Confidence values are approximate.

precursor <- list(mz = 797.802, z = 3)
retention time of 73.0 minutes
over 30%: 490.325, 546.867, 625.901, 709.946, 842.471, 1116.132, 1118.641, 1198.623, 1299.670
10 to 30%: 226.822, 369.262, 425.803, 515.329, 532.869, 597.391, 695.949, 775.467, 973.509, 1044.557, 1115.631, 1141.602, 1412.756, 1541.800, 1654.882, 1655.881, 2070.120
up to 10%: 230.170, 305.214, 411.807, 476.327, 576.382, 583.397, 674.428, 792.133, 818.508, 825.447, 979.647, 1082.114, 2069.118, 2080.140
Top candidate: [TMTpro]-K[TMTpro]IEITGPAMPTEVQLR 99%
Elemental formula: C94[13C]14H185N23[15N]4O30S
Explained intensity: 65%
Backbone bonds with an ion: 10 of 15
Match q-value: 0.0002
Protein: DUF4097 domain-containing protein (Bd2093, Q6MLC0)
Position in protein: 106-121
Species: Bdellovibrio bacteriovorus
Fragment annotation:
515.329: y4
842.471: y7 +PTE
973.509: y8 +M
1044.557: y9 +A
1141.602: y10 +P
1198.623: y11 +G
1299.670: y12 +T
1412.756: y13 +I
1541.800: y14 +E
1654.882: y15 +I
369.262: b1^2 +[TMTpro]-K[TMTpro]
425.803: b2^2 +I
979.647: b3 +E
490.325: b3^2
546.867: b4^2 +I
597.391: b5^2 +T
625.901: b6^2 +G
674.428: b7^2 +P
709.946: b8^2 +A
775.467: b9^2 +M
825.447: y7-NH3
792.133: precursor-NH3^3
305.214: tag ion
1655.881: y15 13C

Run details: Source species: Bdellovibrio bacteriovorus HD100. Conditions of this sample: strain: HD100 and K-12 MG1655; material: cell pellet; genotype: wild type; medium: Ca/HEPES buffer. Digestion was done with trypsin. Measured on Orbitrap Fusion Lumos.